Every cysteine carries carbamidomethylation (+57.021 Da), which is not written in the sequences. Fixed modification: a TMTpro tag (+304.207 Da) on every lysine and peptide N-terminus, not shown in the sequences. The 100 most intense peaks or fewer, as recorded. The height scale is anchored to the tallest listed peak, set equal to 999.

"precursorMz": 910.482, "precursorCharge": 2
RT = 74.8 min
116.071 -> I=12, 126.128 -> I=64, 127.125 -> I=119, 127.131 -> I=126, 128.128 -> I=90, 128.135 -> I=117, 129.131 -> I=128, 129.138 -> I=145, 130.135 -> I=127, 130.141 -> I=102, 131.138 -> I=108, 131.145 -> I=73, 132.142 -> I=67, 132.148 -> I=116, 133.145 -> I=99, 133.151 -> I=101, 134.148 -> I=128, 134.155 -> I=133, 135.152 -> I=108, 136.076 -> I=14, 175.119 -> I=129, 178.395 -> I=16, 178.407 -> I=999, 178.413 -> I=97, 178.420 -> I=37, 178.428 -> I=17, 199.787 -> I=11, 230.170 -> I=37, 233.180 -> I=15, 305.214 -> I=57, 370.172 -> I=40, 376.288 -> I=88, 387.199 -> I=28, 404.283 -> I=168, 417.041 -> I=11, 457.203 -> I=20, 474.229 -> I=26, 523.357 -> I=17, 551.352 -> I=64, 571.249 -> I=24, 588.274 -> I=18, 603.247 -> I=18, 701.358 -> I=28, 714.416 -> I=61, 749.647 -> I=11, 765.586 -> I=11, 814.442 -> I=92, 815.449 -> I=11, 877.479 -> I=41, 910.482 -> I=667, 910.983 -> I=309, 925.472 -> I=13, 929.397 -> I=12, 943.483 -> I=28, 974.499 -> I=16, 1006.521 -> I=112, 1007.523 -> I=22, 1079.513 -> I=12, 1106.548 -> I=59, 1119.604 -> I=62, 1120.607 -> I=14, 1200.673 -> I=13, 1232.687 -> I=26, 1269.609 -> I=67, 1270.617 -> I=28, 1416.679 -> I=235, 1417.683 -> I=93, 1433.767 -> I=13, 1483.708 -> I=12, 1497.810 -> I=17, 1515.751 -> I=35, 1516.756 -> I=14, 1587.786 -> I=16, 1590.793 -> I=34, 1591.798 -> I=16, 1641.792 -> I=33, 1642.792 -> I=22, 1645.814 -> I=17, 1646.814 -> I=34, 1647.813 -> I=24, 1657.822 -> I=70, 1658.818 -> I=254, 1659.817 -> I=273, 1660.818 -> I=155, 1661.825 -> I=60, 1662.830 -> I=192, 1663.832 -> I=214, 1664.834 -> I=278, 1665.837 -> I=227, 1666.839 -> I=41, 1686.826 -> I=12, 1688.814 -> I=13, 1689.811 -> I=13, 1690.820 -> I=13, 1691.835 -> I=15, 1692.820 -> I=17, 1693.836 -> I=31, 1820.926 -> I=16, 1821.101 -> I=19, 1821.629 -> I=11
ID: VFYYEILNSPDR
Confidence: 99%
Modifications: only the fixed ones; Bond coverage: 10 of 11; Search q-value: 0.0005; Protein: 14-3-3 protein epsilon (YWHAE, P62258); Residues: 179-190; Order taken from the database: P10-D11
What each peak is: 175.119 = y1, 387.199 = y3, 474.229 = y4, 588.274 = y5, 701.358 = y6, 814.442 = y7, 943.483 = y8, 1106.548 = y9, 1269.609 = y10, 1416.679 = y11, 404.283 = b1, 551.352 = b2, 714.416 = b3, 877.479 = b4, 1006.521 = b5, 1119.604 = b6, 1232.687 = b7, 1433.767 = b9, 370.172 = y3-NH3, 457.203 = y4-NH3, 571.249 = y5-NH3, 925.472 = y8-H2O, 376.288 = a1, 523.357 = a2, 910.482 = prec++, 603.247 = int FYYE, 136.076 = immonium Y, 305.214 = cleaved tag, 126.128 = reporter, 127.125 = reporter, 127.131 = reporter, 128.128 = reporter, 128.135 = reporter, 129.131 = reporter, 129.138 = reporter, 130.135 = reporter, 130.141 = reporter, 131.138 = reporter, 131.145 = reporter, 132.142 = reporter, 132.148 = reporter, 133.145 = reporter, 133.151 = reporter, 134.148 = reporter, 134.155 = reporter, 135.152 = reporter, 815.449 = y7 13C, 910.983 = prec++ 13C, 1007.523 = b5 13C, 1120.607 = b6 13C, 1270.617 = y10 13C, 1417.683 = y11 13C

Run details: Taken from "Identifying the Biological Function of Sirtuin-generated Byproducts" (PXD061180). The sample was obtained from Homo sapiens. Experimental condition: strain: HCT116; material: cell lysate; extract: soluble fraction after 48-58 °C heat gradient; multiplexed treatments: water control, O-acetyl-ADP-ribose, ADP-ribose, nicotinamide, NAD, AMP (1 mM each). The proteins were cleaved with trypsin. The fragmentation method was HCD, and the measurements were made on Orbitrap Fusion Lumos.